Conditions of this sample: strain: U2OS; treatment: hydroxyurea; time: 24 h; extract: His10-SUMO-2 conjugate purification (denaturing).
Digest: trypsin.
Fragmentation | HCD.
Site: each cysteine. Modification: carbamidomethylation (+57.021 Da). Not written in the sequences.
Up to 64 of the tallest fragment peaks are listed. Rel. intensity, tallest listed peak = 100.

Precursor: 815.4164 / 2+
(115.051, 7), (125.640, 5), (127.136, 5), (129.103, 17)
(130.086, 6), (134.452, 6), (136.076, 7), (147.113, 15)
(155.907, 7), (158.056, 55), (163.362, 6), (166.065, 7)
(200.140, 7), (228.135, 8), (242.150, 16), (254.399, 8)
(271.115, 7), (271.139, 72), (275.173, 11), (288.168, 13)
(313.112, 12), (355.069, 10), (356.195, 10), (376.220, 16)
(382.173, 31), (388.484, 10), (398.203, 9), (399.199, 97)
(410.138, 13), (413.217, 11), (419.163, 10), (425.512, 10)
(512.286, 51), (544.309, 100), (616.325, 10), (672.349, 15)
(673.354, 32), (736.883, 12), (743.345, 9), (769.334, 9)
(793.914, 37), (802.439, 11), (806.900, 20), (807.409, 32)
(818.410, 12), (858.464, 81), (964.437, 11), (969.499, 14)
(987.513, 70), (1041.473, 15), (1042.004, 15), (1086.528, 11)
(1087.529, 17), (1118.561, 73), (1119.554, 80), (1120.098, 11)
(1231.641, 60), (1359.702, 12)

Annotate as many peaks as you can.
147.113: y1 +K, 275.173: y3 +GA, 376.220: y4 +T, 544.309: y6 +PA, 673.354: y7 +E, 858.464: y9 +GK, 987.513: y10 +E, 1118.561: y11 +M, 1231.641: y12 +L, 616.325: y12 2+, 1359.702: y13 +Q, 158.056: b1 +(carb)-N, 271.139: b2 +L, 399.199: b3 +Q, 512.286: b4 +L, 1086.528: b9, 129.103: y1-H2O, 130.086: y1-NH3, 200.140: y2-H2O, 969.499: y10-H2O, 382.173: b3-NH3, 806.900: prec-NH3 2+, 242.150: internal LQ, 398.203: internal PATGA, 807.409: prec-NH3 2+ M+1, 1119.554: y11 M+1

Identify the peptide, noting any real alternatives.
1. (carb)-NLQLMEGKEPATGAK (confidence 0.99)

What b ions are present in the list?
b1, b2, b3, b4 and b9.

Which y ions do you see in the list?
y1, y3, y4, y6, y7, y9, y10, y11, y12 and y13.